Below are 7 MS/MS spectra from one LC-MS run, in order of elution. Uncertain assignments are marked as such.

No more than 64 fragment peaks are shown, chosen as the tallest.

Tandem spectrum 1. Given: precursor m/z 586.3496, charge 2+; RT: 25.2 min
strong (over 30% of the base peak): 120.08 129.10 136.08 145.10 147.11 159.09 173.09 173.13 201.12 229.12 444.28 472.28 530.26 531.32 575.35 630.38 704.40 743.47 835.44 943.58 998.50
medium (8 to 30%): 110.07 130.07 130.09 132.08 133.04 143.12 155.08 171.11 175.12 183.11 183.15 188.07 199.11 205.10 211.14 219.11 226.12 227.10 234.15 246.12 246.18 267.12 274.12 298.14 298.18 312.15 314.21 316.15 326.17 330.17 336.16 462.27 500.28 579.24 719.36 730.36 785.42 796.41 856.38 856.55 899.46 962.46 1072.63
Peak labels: 147.11 = y1 +K, 234.15 = y2 +S, 444.28 = y4 +PI, 531.32 = y5 +S, 630.38 = y6 +V, 743.47 = y7 +L, 856.55 = y8 +L, 943.58 = y9 +S, 1072.63 = y10 +E, 229.12 = b2 +VE, 316.15 = b3 +S, 129.10 = y1-H2O, 130.09 = y1-NH3, 298.14 = b3-H2O, 201.12 = a2, 298.18 = internal SPI, 312.15 = internal ESL-H2O, 314.21 = internal SLL, 330.17 = internal ESL
Best candidate: VESLLVSPISK - 0.99

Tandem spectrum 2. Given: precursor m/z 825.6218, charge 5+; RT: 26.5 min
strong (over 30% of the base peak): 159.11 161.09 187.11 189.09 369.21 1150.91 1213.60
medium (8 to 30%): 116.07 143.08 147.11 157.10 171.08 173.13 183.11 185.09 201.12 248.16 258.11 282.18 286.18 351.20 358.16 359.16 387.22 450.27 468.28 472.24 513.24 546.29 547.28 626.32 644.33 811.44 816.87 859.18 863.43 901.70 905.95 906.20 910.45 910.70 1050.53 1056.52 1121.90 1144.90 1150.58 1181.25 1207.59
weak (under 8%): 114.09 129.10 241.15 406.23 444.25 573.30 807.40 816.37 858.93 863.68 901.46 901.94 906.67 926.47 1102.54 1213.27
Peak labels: nothing assigned
Best candidate: not identified

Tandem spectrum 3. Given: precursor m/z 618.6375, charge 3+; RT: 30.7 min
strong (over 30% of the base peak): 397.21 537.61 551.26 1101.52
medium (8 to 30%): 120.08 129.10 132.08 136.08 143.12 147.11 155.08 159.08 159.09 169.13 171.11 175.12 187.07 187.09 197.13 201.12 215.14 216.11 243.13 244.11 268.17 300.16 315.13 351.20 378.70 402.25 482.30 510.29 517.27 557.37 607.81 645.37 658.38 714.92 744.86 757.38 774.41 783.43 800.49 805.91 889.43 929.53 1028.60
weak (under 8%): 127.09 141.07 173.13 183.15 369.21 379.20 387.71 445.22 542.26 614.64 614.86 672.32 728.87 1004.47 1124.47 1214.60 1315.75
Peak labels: nothing assigned
Best candidate: no reliable match
Several fragments fit a peptide of similar m/z: GEQILSTVVEDKPLLSK (3+), giving 147.11 = y1, 187.07 = b2, 315.13 = b3, 557.37 = y5, 800.49 = y7, 929.53 = y8, 1028.60 = y9, 1315.75 = y12

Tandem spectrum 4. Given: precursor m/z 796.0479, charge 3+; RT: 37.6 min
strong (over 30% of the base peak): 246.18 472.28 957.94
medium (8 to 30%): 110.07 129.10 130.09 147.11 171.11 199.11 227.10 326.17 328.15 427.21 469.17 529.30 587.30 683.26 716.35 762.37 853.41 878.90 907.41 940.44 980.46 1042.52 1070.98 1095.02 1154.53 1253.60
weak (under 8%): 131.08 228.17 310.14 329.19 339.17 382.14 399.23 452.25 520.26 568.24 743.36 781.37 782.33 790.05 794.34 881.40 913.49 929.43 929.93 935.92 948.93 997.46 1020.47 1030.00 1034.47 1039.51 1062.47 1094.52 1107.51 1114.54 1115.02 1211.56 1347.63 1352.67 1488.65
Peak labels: nothing assigned
Best candidate: unidentified

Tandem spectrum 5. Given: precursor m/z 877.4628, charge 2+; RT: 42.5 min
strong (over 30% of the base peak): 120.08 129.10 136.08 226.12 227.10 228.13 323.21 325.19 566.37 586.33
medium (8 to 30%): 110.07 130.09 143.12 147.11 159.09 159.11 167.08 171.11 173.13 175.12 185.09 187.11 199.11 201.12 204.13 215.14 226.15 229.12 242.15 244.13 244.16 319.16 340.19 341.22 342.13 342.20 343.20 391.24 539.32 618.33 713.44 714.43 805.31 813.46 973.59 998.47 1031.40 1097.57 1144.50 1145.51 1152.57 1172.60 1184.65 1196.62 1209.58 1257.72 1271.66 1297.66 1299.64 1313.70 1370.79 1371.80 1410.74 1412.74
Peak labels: 147.11 = y1 +K, 391.24 = y3 +PF, 1152.57 = y9, 1299.64 = y10 +F, 229.12 = b2 +ID, 342.20 = b3 +L, 129.10 = y1-H2O, 130.09 = y1-NH3, 201.12 = a2, 120.08 = imm(F)
Best candidate: IDLLFEENNFKPFK - 0.85

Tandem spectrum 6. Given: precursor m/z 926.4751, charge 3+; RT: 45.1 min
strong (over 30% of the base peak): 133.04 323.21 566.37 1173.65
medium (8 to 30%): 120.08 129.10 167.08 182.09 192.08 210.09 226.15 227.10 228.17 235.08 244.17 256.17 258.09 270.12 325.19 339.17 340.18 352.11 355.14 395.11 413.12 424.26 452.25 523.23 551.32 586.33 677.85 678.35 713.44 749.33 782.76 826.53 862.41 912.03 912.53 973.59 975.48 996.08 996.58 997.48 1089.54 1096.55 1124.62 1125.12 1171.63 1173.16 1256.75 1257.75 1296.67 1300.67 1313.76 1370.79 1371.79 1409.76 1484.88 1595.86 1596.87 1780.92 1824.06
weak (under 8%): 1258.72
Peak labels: nothing assigned
Best candidate: not identified

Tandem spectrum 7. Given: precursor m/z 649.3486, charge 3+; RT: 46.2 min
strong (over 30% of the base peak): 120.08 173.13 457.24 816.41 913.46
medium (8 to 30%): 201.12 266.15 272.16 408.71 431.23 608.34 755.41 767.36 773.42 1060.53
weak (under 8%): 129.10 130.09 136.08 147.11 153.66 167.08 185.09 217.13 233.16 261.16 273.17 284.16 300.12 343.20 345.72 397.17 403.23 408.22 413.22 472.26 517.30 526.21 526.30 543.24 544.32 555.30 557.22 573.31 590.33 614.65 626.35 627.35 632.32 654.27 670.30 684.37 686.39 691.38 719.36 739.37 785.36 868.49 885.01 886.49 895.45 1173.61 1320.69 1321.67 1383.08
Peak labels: nothing assigned
Best candidate: not identified

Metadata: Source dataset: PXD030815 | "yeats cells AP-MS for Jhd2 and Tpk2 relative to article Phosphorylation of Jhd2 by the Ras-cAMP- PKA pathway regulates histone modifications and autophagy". The sample was sourced from Saccharomyces cerevisiae. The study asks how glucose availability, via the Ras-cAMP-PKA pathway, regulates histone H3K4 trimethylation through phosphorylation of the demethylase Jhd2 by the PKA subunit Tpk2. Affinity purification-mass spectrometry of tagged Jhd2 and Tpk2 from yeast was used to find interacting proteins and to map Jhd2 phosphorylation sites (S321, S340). The proteins had been digested by trypsin. How were the spectra acquired? On Q Exactive HF, using HCD.